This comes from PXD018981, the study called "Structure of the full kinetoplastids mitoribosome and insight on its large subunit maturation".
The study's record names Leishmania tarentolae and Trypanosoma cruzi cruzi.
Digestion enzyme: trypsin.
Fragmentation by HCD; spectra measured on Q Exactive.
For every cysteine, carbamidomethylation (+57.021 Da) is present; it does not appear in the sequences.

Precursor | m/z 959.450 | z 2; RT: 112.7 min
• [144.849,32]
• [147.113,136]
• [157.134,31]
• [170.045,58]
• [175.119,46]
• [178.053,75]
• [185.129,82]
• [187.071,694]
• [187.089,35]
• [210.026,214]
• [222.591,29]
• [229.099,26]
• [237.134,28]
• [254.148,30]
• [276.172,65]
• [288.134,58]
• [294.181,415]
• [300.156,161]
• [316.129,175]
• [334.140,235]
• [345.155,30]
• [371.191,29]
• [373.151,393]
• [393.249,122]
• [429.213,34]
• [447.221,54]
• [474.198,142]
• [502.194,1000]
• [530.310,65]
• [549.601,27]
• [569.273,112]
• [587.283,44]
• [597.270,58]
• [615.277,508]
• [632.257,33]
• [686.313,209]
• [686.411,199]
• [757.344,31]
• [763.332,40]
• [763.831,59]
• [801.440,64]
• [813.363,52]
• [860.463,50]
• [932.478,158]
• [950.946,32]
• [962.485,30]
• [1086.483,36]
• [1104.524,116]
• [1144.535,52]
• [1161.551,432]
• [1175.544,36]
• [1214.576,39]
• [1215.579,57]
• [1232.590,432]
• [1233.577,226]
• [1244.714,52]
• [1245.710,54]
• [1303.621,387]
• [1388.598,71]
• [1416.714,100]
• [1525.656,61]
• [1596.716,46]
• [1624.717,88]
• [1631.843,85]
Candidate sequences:
1. (pyro)-QGFGELAAGGDMDRHVFK - secure
Modifications: cyclisation to pyroglutamate on the N-terminus; Monoisotopic mass: 1916.8839 Da; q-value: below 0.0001; Protein: Trichohyalin (LtaPh_2210000, A0A640KG94); Organism: Leishmania tarentolae; Measured neutral mass: 1916.885 Da
Peak labels: b5 502.194, int(GE) 187.071, b6 615.277, y10 1161.551, y11 1232.590, y2 294.181, b4 373.151, y12 1303.621, int(FGE) 334.140, b7 686.313, y5 686.411, b3 316.129, int(GEL) 300.156, y7 932.478, a5 474.198, y1 147.113, y3 393.249, y9 1104.524, y13 1416.714, b16 1624.717, int(LA) 185.129, b14 1388.598, y4 530.310, y2-18 276.172, y6 801.440, b15 1525.656, b15(2+) iso1 763.831, b6-18 597.270, a3 288.134, y11-18 iso1 1215.579, int(FGEL) 447.221, y10-17 1144.535, a16 1596.716, a6 587.283, b15(2+) 763.332, y11-18 1214.576, p-17(2+) 950.946, b8 757.344, int(LA-28) 157.134, a4 345.155, int(GELA) 371.191, int(HV) 237.134